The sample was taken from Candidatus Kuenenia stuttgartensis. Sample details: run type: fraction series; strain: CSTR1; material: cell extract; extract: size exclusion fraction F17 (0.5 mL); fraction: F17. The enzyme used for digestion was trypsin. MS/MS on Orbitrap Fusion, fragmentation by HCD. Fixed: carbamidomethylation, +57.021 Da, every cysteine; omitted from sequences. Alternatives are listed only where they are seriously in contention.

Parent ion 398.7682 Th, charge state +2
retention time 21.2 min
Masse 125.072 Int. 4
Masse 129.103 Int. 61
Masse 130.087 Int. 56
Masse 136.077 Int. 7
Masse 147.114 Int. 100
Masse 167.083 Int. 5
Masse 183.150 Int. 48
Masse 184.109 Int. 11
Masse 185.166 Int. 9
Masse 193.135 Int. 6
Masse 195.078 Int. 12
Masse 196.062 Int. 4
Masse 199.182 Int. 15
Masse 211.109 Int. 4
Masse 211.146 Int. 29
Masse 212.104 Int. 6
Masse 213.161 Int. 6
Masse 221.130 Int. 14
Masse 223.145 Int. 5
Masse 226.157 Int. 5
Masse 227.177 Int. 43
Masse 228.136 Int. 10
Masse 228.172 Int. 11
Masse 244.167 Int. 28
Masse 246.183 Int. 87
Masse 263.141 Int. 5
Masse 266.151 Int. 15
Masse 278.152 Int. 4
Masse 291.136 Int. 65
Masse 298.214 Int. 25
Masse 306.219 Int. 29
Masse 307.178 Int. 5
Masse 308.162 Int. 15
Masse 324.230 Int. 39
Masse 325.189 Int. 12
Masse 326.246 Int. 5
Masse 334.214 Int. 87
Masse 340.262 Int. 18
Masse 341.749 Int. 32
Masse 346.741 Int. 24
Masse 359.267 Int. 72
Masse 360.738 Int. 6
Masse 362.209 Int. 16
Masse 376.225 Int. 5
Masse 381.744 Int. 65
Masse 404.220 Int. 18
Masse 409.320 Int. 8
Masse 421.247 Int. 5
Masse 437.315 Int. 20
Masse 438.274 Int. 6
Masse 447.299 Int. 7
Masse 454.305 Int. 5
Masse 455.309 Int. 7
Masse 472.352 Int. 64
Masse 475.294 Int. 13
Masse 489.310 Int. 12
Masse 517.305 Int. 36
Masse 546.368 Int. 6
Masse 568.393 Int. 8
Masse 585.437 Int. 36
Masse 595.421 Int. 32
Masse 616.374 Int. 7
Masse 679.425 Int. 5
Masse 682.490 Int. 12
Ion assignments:
147.11: y1+ +K
246.18: y2+ +V
359.27: y3+ +L
472.35: y4+ +L
585.44: y5+ +I
682.49: y6+ +P
341.75: y6++
212.10: b2+ +NP
325.19: b3+ +I
438.27: b4+ +L
129.10: y1-H2O+
130.09: y1-NH3+
228.17: y2-H2O+
195.08: b2-NH3+
307.18: b3-H2O+
308.16: b3-NH3+
421.25: b4-NH3+
184.11: a2+
324.23: internal PIL
326.25: internal LLV
340.26: internal ILL
437.32: internal PILL
Proposed peptides:
  NPILLVK, 99%
Modified residues: none; Calculated mass: 795.5218 Da; Share of listed intensity explained: 48%; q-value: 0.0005; Protein: Acetylornithine aminotransferase (argD, Q1PX83); Protein's organism: Kuenenia stuttgartiensis; Measured neutral mass: 795.522 Da; Order taken from the database: none